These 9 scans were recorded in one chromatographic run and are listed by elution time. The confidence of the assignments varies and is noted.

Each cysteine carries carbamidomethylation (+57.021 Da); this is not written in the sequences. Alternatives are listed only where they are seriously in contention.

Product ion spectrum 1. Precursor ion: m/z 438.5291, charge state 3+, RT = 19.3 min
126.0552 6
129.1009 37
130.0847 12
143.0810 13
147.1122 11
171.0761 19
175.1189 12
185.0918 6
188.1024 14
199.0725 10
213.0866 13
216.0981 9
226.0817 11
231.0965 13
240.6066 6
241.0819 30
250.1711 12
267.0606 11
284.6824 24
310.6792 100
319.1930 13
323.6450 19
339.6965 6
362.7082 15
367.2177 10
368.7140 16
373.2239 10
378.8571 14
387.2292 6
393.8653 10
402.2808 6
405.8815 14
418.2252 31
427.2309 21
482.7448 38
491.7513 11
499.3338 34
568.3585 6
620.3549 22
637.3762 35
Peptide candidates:
1. NTEESSS(ph)PVRK: 0.90
Mods: phosphorylation on S7 | Source protein: Zinc finger CCCH domain-containing protein 13 (ZC3H13, Q5T200) | Observed mass: 1312.565 Da
Marked peaks: 129.10 is y1-H2O, 130.08 is y1-NH3, 147.11 is y1, 188.10 is a2, 199.07 is b2-NH3, 216.10 is b2, 250.17 is y4(2+), 284.68 is y5-H3PO4(2+), 402.28 is y3, 499.33 is y4, 568.36 is y5-H3PO4

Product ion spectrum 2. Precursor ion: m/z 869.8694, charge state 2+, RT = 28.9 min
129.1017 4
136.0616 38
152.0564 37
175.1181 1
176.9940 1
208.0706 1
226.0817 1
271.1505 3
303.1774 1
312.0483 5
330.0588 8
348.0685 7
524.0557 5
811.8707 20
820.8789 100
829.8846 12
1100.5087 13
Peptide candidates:
1. RNSNS(ph)PPSPSSMNQR: 0.70
2. RNS(ph)NSPPSPSSMNQR: 0.20
Source protein: Interferon regulatory factor 2-binding protein 2 (IRF2BP2, Q7Z5L9) | Observed mass: 1737.724 Da
Marked peaks (top candidate): 175.12 is y1, 271.15 is b2, 303.18 is y2, 820.88 is precursor-H3PO4(2+), 1100.51 is y10

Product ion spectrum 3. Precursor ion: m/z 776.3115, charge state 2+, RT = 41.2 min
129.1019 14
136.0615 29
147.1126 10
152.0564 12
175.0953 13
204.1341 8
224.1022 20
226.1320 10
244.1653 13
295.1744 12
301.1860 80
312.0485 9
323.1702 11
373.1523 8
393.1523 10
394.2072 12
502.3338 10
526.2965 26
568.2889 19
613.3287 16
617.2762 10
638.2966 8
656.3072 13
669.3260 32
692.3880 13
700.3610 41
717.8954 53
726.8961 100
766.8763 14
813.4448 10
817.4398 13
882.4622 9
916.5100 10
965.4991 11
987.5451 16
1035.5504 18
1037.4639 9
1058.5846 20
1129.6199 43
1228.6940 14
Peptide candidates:
1. AMS(ph)TTS(ph)ISSPQPGK: 0.40
2. AMST(ph)TS(ph)ISSPQPGK: 0.25
3. AMS(ph)TT(ph)SISSPQPGK: 0.15
4. AMSTT(ph)S(ph)ISSPQPGK: 0.10
Source protein: Drebrin-like protein (DBNL, Q9UJU6) | Observed mass: 1550.608 Da
Marked peaks (top candidate): 129.10 is y1-H2O, 147.11 is y1, 204.13 is y2, 301.19 is y3, 323.17 is int PQP, 373.15 is b4-H3PO4, 526.30 is y5, 613.33 is y6, 700.36 is y7, 813.44 is y8, 882.46 is y9-H3PO4

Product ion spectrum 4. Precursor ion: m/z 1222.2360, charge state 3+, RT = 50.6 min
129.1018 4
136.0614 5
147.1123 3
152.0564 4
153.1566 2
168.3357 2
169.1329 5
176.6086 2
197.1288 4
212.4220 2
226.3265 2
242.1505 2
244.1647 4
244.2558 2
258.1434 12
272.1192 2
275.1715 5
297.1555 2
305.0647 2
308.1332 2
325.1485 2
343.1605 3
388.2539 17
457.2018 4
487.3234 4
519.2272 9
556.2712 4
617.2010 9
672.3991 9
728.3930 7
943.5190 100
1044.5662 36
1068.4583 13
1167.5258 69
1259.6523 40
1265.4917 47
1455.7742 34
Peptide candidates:
1. S(ph)HTPNPASYMVPSSASTSVNNPVSQTPSSGQVIQK: 0.45
2. SHT(ph)PNPASYMVPSSASTSVNNPVSQTPSSGQVIQK: 0.40
Source protein: PAN2-PAN3 deadenylation complex subunit PAN3 (PAN3, Q58A45) | Observed mass: 3663.686 Da
Marked peaks (top candidate): 129.10 is y1-H2O, 147.11 is y1, 169.13 is int VP-CO, 197.13 is int VP, 242.15 is int IQ, 244.16 is y4(2+), 258.14 is y2-NH3, 275.17 is y2, 305.06 is b2, 308.13 is b3-H3PO4, 343.16 is int PSSA, 388.25 is y3, 457.20 is int PSSGQ, 487.32 is y4, 519.23 is b5-H3PO4, 556.27 is int PSSGQV, 617.20 is b5, 672.40 is y6, 728.39 is y14(2+), 943.52 is y9, 1044.57 is y10, 1068.46 is b10-H3PO4, 1167.53 is b11-H3PO4, 1259.65 is y12, 1265.49 is b11, 1455.77 is y14

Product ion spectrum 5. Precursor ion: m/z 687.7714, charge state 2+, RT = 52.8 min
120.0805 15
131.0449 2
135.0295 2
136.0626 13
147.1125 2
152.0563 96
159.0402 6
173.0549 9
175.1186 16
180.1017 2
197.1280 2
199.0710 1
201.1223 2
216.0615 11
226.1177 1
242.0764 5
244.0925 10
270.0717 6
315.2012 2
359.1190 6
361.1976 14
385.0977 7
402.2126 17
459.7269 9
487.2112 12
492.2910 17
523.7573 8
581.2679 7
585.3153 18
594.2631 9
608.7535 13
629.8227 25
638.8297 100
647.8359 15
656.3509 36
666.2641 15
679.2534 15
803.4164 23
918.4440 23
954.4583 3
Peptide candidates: none found
Observed mass: 1373.528 Da

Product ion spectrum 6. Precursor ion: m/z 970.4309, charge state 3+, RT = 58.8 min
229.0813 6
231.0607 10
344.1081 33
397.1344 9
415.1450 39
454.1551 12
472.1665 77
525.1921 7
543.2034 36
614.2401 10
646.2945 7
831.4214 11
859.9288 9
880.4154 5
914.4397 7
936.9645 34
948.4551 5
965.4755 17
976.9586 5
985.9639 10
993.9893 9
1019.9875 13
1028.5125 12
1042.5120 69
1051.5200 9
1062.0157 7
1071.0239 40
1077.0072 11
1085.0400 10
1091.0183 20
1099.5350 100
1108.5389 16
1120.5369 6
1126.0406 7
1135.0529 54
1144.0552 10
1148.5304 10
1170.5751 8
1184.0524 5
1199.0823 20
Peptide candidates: no reliable match
Observed mass: 2908.271 Da

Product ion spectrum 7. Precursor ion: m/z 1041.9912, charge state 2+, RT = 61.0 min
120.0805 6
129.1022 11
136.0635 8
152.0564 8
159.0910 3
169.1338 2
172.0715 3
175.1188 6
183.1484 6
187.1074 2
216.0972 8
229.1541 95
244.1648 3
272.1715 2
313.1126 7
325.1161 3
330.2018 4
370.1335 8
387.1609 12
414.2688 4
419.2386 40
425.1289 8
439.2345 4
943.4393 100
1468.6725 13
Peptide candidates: unknown
Observed mass: 2081.968 Da

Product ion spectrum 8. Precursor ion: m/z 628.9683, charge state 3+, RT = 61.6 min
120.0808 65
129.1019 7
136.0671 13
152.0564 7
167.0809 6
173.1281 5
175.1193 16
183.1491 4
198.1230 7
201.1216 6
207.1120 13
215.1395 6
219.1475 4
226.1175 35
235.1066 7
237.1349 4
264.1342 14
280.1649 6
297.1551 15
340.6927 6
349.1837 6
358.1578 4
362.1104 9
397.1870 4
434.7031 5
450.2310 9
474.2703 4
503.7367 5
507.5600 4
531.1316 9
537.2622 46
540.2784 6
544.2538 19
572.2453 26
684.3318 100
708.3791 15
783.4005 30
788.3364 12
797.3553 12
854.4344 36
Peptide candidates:
1. FSPPS(ph)PLPQAVFSTSSR: 0.90
2. FS(ph)PPSPLPQAVFSTSSR: 0.10
Mods: phosphorylation on S5 | Source protein: Transcriptional enhancer factor TEF-5 (TEAD3, Q99594) | Observed mass: 1883.883 Da
Marked peaks (top candidate): 120.08 is immonium F, 175.12 is y1, 198.12 is int PQ-CO, 207.11 is a2, 226.12 is int PQ, 235.11 is b2, 297.16 is int PQA, 349.18 is y3, 362.11 is int PPS(ph), 450.23 is y4, 537.26 is y5, 540.28 is y10(2+), 572.25 is int PPS(ph)PL, 684.33 is y6, 708.38 is b7-H3PO4, 783.40 is y7, 788.34 is b7-H2O, 854.43 is y8

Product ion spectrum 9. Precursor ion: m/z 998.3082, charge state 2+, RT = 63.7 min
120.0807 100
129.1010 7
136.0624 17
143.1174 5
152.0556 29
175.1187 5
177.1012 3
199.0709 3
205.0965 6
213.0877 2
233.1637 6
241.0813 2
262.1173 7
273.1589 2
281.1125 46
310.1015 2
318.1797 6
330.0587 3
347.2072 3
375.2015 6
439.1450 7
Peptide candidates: none found
Observed mass: 1994.602 Da

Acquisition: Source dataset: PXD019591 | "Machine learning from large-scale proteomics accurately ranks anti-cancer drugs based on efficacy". Taxon: Homo sapiens. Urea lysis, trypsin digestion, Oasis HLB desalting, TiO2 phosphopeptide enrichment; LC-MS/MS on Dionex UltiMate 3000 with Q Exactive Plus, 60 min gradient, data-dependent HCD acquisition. The sample: material: cancer cell line. The digest was prepared with trypsin. The spectra were recorded on Q Exactive Plus.